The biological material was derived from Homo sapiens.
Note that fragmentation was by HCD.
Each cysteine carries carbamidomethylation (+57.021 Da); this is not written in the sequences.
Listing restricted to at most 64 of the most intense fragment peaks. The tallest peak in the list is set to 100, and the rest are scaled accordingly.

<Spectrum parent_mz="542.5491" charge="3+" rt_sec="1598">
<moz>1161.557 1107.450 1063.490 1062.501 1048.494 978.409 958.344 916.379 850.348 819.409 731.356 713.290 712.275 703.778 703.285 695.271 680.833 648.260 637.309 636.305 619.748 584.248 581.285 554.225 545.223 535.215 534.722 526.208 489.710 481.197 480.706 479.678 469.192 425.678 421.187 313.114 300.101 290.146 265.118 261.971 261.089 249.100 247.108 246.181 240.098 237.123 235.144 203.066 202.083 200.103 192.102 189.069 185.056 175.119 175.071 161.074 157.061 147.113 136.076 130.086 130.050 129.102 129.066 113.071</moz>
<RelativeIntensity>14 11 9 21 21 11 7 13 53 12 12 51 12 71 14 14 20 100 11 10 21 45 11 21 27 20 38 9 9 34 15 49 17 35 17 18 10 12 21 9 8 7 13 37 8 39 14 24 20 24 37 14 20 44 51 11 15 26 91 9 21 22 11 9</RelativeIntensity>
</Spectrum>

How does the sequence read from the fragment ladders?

The precursor m/z of 542.5491 at charge 3+ translates to a neutral mass of 1624.625 Da.

y series read C-terminus first; origin at water plus a proton (19.018):
y1 175.119: +156.101 = R
y2 290.146: +115.027 = D
y3 421.187: +131.041 = M
y4 584.248: +163.061 = Y
y5 713.290: +129.042 = E
y6 850.348: +137.058 = H
y7 978.409: +128.061 = Q
y8 1107.450: +129.041 = E
Last y -> MH+ (whole peptide): 518.18 = a stretch that the mass alone does not identify

Sequence with mass gaps: [518.18]EQHEYMDR.

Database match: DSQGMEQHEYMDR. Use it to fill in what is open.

DSQGM weighs 518.179, for the gap of 518.18.
Whole peptide: calculated 1624.625 Da, measured 1624.625.

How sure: 99%
Ions assigned: imm(Y) 136.076, int. GM-CO 161.074, a2 175.071, y1 175.119, b2-H2O 185.056, int. GM 189.069, b2 203.066, int. ME 261.089, y2 290.146, b3-H2O 313.114, y3 421.187, y6++ 425.678, y7-H2O++ 480.706, y7-NH3++ 481.197, y7++ 489.710, int. MEQH 526.208, y8-H2O++ 545.223, y8++ 554.225, y4 584.248, y9++ 619.748, y10++ 648.260, y11-H2O++ 703.285, y11-NH3++ 703.778, y5 713.290, y6 850.348, y7 978.409, y8 1107.450